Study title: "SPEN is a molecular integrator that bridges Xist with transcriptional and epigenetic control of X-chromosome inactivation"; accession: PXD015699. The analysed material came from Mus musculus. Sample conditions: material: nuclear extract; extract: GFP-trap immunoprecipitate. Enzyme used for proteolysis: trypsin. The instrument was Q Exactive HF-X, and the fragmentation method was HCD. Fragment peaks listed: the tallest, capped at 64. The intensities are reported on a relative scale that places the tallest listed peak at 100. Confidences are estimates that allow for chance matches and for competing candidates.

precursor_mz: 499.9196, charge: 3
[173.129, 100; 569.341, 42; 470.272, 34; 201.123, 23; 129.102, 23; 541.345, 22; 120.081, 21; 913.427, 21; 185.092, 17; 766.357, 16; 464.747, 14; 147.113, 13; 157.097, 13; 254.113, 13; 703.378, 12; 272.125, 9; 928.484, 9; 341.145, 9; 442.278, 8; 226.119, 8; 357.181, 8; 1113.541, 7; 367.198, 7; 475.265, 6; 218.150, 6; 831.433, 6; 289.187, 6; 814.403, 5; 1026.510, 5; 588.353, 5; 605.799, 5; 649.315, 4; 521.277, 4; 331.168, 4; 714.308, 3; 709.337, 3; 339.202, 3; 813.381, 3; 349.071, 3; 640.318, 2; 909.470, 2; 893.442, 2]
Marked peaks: 147.113 y1+ | 521.277 y4+ | 709.337 y6+ | 766.357 y7+ | 913.427 y8+ | 1026.510 y9+ | 1113.541 y10+ | 605.799 y11++ | 649.315 y12++ | 201.123 b2+ | 129.102 y1-H2O+ | 640.318 y12-H2O++ | 367.198 b4-H2O+ | 173.129 a2+ | 157.097 int(SP-CO) | 185.092 int(SP) | 254.113 int(SPS-H2O) | 272.125 int(SPS) | 120.081 Imm-F
Shortlist:
* SISPSIFGGMDMKK (confidence 0.99)
Molecular formula: C65H108N16O20S2
Theoretical neutral mass: 1496.7367 Da
Precursor error: +0.2 ppm
Explained intensity: 58%
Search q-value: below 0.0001
Organism: Mus musculus
Measured neutral mass: 1496.737 Da
Likely co-fragmented peptide: ARELVPQDLWAAK (3+), giving 218.150 y2+ | 289.187 y3+ | 470.272 b4+ | 475.265 y4+ | 569.341 b5+ | 588.353 y5+ | 703.378 y6+ | 831.433 y7+ | 928.484 y8+